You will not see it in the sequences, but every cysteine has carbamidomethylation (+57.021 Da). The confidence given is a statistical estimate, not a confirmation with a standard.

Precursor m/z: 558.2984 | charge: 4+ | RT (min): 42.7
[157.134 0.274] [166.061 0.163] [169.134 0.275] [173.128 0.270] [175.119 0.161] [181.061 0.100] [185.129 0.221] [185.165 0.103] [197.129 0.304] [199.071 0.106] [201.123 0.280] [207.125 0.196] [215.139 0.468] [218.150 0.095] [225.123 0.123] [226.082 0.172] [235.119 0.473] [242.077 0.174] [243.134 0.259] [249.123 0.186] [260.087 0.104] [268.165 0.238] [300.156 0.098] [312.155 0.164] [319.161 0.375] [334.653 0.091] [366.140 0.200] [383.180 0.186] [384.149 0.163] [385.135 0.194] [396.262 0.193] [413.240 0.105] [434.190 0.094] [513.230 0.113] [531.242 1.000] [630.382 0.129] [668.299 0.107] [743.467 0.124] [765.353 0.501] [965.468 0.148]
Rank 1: ENGTLKPVAIELSLPHPDGDK
Probability: 90%
Lower-ranked matches: none in contention
Monoisotopic mass: 2229.1641 Da; Matched intensity: 42%; Backbone bonds with an ion: 6 of 20; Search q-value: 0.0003; Observed mass: 2229.164 Da; Stretches of unproven order: E1-L12, S13-L14, G19-K21
Annotated peaks:
y3	319.16
y4	434.19
y5	531.24
y6	668.30
y6(2+)	334.65
y7	765.35
y7(2+)	383.18
y9	965.47
y5-H2O	513.23
b2-H2O	226.08
b4-H2O	384.15
b4-NH3	385.14
int(PVA)	268.17
int(KPVA)	396.26
int(VAIE)	413.24

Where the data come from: The protein sample was treated with trypsin for digestion. Fragmentation mode: HCD.